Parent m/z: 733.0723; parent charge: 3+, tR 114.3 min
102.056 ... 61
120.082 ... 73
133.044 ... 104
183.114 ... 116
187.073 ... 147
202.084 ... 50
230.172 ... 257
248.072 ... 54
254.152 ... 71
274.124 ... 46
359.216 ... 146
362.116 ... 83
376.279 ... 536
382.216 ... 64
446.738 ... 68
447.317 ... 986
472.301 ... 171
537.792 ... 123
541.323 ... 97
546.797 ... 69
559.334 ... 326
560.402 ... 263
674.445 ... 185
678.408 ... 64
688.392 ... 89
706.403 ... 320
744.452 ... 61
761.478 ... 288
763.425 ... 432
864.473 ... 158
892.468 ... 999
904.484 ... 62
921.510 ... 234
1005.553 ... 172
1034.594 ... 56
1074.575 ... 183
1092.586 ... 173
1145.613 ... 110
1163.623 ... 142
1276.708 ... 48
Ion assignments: 376.279 is y1 +K[TMT6plex], 447.317 is y2 +A, 560.402 is y3 +L, 674.445 is y4 +N, 761.478 is y5 +S, 921.510 is y6 +C[Carbamidomethyl], 1034.594 is y7 +L, 359.216 is b1 +[TMT6plex]-E, 472.301 is b2 +L, 559.334 is b3 +S, 706.403 is b4 +F, 763.425 is b5 +G, 892.468 is b6 +E, 1005.553 is b7 +L, 1092.586 is b8 +S, 1163.623 is b9 +A, 1276.708 is b10 +L, 744.452 is y5-NH3, 904.484 is y6-NH3, 541.323 is b3-H2O, 688.392 is b4-H2O, 1074.575 is b8-H2O, 1145.613 is b9-H2O, 678.408 is a4, 864.473 is a6, 187.073 is GE internal, 202.084 is SN internal, 248.072 is C[Carbamidomethyl]S internal, 274.124 is LC[Carbamidomethyl] internal, 362.116 is C[Carbamidomethyl]SN internal, 102.056 is Imm-E, 120.082 is Imm-F, 133.044 is Imm-C(cam), 230.172 is intact tag
Peptide call: [TMT6plex]-ELSFGELSALC[Carbamidomethyl]SNLAK[TMT6plex], 99%
Modified residues: a TMT 6/10/11-plex tag on the N-terminus, carbamidomethylation on C11 and a TMT 6/10/11-plex tag on K16
Formula: C91[13C]8H163N21[15N]2O30S
Monoisotopic mass: 2196.1866 Da
Intensity explained: 93%
Cleavages seen: 15 of 15
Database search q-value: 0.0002
Source protein: Rubredoxin-type Fe(Cys)4 protein (Dhaf_2234, B8FSQ6)
Protein positions: 74-89
Precursor neutral mass: 2196.195 Da
Residues whose order the peaks leave open: none

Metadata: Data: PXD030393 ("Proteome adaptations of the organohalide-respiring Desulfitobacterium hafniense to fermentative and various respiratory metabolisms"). The sample analysed here came from Desulfitobacterium hafniense DCB-2. The sample: strain: DCB-2; material: cells; extract: OFF-Gel peptide fraction; fraction: 02. Enzymatic digestion was performed using trypsin. Mass spectrometer: Orbitrap Fusion Lumos. Fragmentation method: HCD.